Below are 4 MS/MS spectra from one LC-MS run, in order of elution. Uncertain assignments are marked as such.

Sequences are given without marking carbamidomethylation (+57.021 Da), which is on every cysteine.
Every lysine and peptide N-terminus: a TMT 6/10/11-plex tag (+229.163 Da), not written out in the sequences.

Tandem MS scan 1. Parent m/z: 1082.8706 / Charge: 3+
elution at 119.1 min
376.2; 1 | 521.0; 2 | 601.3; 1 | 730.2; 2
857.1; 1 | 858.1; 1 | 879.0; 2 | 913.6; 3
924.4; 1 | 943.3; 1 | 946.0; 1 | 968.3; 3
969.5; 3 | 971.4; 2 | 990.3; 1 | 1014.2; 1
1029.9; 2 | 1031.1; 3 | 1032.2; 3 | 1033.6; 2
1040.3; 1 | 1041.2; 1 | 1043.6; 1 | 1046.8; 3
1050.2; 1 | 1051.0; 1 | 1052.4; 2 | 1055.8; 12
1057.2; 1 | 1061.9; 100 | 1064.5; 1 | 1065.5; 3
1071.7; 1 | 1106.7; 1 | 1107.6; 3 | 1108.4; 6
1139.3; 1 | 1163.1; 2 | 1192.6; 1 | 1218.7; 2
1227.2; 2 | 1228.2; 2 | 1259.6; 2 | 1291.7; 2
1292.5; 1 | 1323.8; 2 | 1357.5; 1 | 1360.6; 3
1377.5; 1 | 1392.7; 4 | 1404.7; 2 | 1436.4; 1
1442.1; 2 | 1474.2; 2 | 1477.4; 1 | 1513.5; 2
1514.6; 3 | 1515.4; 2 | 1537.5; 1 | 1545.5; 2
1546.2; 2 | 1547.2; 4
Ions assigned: y21^2 = 1323.8; y23^2 +YH = 1474.2; b4 = 730.2; b17^2 = 1108.4
Candidates:
1. AYHEQLSVAEITNACFEPANQM(+15.99)VK with a sodium ion in place of a proton (+21.982 Da) (unlocalised) | 0.30
2. AYHEQLSVAEITNACFEP(+15.99)ANQMVK with a sodium ion in place of a proton (+21.982 Da); the site is not settled | 0.10
These differ only in where the modification sits.
Measured neutral mass: 3245.590 Da

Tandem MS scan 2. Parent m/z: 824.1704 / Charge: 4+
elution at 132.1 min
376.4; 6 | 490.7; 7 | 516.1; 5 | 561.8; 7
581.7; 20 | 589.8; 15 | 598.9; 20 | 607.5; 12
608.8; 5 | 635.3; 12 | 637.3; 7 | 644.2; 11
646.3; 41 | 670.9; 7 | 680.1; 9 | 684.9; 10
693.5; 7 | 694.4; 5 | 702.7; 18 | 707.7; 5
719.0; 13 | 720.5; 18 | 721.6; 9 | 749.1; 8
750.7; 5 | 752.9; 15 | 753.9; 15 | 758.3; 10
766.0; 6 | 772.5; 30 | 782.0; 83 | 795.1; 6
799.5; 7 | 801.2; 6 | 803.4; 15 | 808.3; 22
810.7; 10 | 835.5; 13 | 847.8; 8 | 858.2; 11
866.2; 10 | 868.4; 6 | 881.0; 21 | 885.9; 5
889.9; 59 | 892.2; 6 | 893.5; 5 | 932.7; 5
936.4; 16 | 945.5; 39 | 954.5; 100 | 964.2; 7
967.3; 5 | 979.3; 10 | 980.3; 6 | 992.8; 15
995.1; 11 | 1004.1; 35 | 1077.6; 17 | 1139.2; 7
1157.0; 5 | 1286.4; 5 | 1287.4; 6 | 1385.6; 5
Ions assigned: y9^2 = 646.3; y12^2 +GTL = 782.0; y14^2 +ES = 889.9; y15^2 +E = 954.5; y16^2 +V = 1004.1; y17^2 +M(+15.99) = 1077.6; y17^3 = 719.0; y18^3 +C = 772.5; y19^3 +S = 801.2; y21^2 +DG = 1287.4; b3 +TYL = 607.5; b4 +L = 720.5; b5 +D = 835.5; b10 = 1385.6; b13^2 +EES = 866.2; y14-H2O^2 = 881.0; y16-H2O^2 = 995.1; b4 iso1 = 721.6
Candidates:
1. TYLLDGSCM(+15.99)VEESGTLESQ(+0.98)LEATKR isolated at M+1 | 0.75
2. TYLLDGSCM(+15.99)VEESGTLESQLEATKR isolated at M+2 | 0.15
Either deamidation, or the instrument picked a heavier isotope.
From protein: Spectrin alpha chain, non-erythrocytic 1 (SPTAN1, Q13813) | Taxon: Homo sapiens | Measured neutral mass: 3292.652 Da (M+1 peak)

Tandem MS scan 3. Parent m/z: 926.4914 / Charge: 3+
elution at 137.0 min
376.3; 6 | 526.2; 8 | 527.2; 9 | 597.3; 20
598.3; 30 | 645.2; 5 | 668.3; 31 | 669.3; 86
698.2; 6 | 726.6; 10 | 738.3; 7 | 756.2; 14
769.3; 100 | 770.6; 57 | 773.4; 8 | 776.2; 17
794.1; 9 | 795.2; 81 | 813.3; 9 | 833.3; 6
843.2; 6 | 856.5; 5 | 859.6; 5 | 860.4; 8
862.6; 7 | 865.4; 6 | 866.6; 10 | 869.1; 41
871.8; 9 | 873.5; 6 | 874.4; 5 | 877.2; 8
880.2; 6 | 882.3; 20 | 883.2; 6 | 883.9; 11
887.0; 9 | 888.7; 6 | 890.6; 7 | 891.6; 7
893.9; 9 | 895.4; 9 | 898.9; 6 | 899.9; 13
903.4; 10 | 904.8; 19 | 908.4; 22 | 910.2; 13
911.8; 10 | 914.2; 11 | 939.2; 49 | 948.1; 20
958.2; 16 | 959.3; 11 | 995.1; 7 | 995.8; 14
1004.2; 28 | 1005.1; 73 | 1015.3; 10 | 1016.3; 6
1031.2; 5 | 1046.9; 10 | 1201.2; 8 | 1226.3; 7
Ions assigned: y7 = 769.3; y8 +L = 882.3; y20^2 = 910.2; b5 = 645.2; b7 +GA = 773.4; b10 +GGA = 958.2; b11 +G = 1015.3; b20^2 = 869.1; b22^2 +SA = 948.1; b21-H2O^2 = 903.4; b22-H2O^2 = 939.2; y16^2 or b18^2 = 776.2; y8 iso1 = 883.2; b10 iso1 = 959.3; b11 iso1 = 1016.3
Candidates:
1. GSTGLGAGGAGPGGPAGVDASALPPPVGFR isolated at M+1 | 0.85
Molecular formula: C119[13C]4H195N34[15N]O38 | From protein: Zinc finger and BTB domain-containing protein 4 (ZBTB4, Q9P1Z0) | Taxon: Homo sapiens | Measured neutral mass: 2776.452 Da (M+1 peak)

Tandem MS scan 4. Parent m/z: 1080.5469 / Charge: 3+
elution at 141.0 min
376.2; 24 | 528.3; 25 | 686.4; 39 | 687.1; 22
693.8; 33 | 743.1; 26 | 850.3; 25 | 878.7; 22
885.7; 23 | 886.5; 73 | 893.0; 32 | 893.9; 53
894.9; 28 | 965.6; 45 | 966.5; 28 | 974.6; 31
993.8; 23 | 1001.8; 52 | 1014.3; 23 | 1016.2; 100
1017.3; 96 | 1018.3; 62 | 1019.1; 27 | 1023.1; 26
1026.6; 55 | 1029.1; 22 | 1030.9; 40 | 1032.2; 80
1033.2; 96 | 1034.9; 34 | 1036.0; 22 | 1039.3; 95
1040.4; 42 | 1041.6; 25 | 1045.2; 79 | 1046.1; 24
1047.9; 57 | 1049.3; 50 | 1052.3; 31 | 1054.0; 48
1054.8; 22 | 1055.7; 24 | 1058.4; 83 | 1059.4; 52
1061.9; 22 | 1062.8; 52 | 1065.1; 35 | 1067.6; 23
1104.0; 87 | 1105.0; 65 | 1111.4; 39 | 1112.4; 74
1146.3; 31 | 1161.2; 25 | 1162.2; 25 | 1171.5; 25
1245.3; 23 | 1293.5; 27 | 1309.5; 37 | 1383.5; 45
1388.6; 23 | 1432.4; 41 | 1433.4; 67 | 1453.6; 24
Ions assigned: y1 +K = 376.2; y13^2 = 878.7; y16^2 +AEI = 1034.9; y22^2 = 1388.6; b8 = 1171.5; b10^2 +AE = 686.4; b11^2 +I = 743.1; b13^2 +TN = 850.3; b16^2 +ACF = 1039.3; b17^2 +E = 1104.0; b22^2 = 1383.5; y9 or b21^2 = 1309.5
Candidates:
1. AYHEQLTVAEITNACFEPAN(+0.98)QM(+15.99)VK | 0.50
2. AYHEQLTVAEITNACFEPANQM(+15.99)VK isolated at M+1 | 0.25
3. AYHEQLTVAEITN(+0.98)ACFEPANQM(+15.99)VK | 0.15
4. AYHEQLTVAEITNACFEPANQ(+0.98)M(+15.99)VK | 0.05
From protein: Tubulin alpha-1C chain (TUBA1C, Q9BQE3) | Taxon: Homo sapiens | Measured neutral mass: 3238.619 Da

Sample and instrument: The origin of the sample is Homo sapiens. Conditions of this sample: run type: fraction series; material: hiPSC-derived pancreatic endocrine cells and adult pancreatic islets (mixed in TMT pool); extract: basic pH reversed-phase peptide fraction. Digestion of the proteins employed trypsin. For these measurements the instrument was Orbitrap Fusion and fragmentation was done by CID. Fragment m/z values are accurate only to about 0.5.